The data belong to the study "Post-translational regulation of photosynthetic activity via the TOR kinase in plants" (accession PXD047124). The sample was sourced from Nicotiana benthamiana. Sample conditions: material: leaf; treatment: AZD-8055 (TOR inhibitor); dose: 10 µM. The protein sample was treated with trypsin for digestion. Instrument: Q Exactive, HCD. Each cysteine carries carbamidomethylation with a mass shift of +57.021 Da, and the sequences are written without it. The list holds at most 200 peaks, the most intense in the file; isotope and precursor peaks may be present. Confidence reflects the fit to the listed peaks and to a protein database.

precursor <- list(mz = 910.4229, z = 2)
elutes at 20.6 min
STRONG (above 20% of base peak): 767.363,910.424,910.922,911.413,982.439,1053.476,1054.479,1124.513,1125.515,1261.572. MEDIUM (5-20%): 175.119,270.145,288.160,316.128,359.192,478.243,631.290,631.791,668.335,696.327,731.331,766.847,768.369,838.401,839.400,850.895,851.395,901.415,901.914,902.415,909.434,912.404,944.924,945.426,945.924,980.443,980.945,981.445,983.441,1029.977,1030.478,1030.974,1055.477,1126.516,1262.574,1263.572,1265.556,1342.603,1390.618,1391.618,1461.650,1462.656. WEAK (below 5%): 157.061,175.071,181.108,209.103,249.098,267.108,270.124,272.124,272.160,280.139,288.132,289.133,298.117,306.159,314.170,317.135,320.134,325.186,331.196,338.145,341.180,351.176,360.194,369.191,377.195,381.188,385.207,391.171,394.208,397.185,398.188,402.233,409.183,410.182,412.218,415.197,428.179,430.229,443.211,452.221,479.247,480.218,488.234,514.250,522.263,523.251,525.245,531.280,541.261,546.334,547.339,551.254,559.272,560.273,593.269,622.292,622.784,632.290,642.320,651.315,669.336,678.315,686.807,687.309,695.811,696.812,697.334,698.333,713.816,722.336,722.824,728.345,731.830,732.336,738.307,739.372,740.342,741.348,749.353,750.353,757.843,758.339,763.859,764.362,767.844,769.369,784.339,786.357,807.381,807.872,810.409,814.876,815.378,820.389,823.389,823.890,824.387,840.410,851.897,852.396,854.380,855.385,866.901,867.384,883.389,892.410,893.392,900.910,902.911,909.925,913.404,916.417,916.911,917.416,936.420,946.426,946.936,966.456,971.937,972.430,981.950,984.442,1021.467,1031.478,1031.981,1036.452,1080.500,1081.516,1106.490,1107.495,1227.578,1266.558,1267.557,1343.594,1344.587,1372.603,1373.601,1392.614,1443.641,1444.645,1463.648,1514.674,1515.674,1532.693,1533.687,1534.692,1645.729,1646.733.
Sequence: SSLAAEHAAAGNFDTAMR, firm, 99%
Modified residues: none
Molecular formula: C75H118N24O27S
Monoisotopic mass: 1818.8319 Da
Error: -0.4 ppm
Bond coverage: 16 of 17
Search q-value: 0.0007
Precursor neutral mass: 1818.831 Da
Order not shown by the fragments: A10-G11
Annotated peaks:
- 910.424: p^2
- 910.922: p^2 iso1
- 1124.513: y11
- 1053.476: y10
- 1261.572: y12
- 982.439: y9
- 767.363: b8
- 1125.515: y11 iso1
- 1054.479: y10 iso1
- 696.327: b7
- 478.243: y4
- 631.290: y12^2
- 1262.574: y12 iso1
- 838.401: b9
- 1390.618: y13
- 983.441: y9 iso1
- 901.914: p-17^2
- 1461.650: y14
- 668.335: a7
- 631.791: y12^2 iso1
- 1391.618: y13 iso1
- 270.145: b3-18
- 901.415: p-18^2
- 359.192: b4
- 766.847: y15^2
- 731.331: y14^2
- 768.369: b8 iso1
- 1126.516: y11 iso2
- 1055.477: y10 iso2
- 902.415: p-17^2 iso1
- 1462.656: y14 iso1
- 1342.603: b14
- 175.119: y1
- 1263.572: y12 iso2
- 839.400: b9 iso1
- 697.334: b7 iso1
- 430.229: b5
- 739.372: a8
- 338.145: int AEH
- 823.389: y16^2
- 412.218: b5-18
- 559.272: b6
- 1532.693: y15
- 678.315: b7-18
- 209.103: int HA
- 854.380: y7
- 541.261: b6-18
- 1392.614: y13 iso2
- 984.442: y9 iso2
- 409.183: int AAEH
- 632.290: y12^2 iso2
- 731.830: y14^2 iso1
- 695.811: y13^2
- 740.342: y6
- 593.269: y5
- 823.890: y16^2 iso1
- 749.353: b8-18
- 479.247: y4 iso1
- 267.108: int EH
- 1533.687: y15 iso1
- 1463.648: y14 iso2
- 669.336: a7 iso1
- 157.061: b2-18
- 1080.500: b12
- 902.911: p-17^2 iso2
- 377.195: y3
- 341.180: b4-18
- 402.233: a5
- 385.207: int LAAE
- 686.807: y13-18^2
- 1372.603: y13-18
- 824.387: y16^2 iso2
- 1645.729: b17
- 966.456: b11
- 687.309: y13-18^2 iso1
- 280.139: int HAA
- 866.901: y17^2
- 1227.578: b13
- 331.196: a4
- 306.159: y2
- 893.392: y8-18
- 1646.733: b17 iso1
- 855.385: y7 iso1
- 1107.495: y11-17
- 1515.674: y15-17
- 1036.452: y10-17
- 175.071: b2
- 732.336: y14^2 iso2
- 272.124: int AAE
- 531.280: a6
- 820.389: b9-18
- 810.409: a9
- 320.134: int AEH-18
- 815.378: y16-17^2 iso1
- 698.333: b7 iso2
- 757.843: b16^2
- 1514.674: b16
- 713.816: b15-17^2
- 1373.601: y13-18 iso1
- 560.273: b6 iso1
- 1534.692: y15 iso2
- 272.160: int SLA
- 814.876: y16-17^2
- 360.194: b4 iso1
- 351.176: int HAAA
- 758.339: b16^2 iso1
- 741.348: y6 iso1
- 249.098: int EH-18
- 410.182: int AAEH iso1
- 1443.641: b15
- 840.410: b9 iso2
- 1444.645: b15 iso1
- 769.369: b8 iso2
- 181.108: int HA-28
- 750.353: b8-18 iso1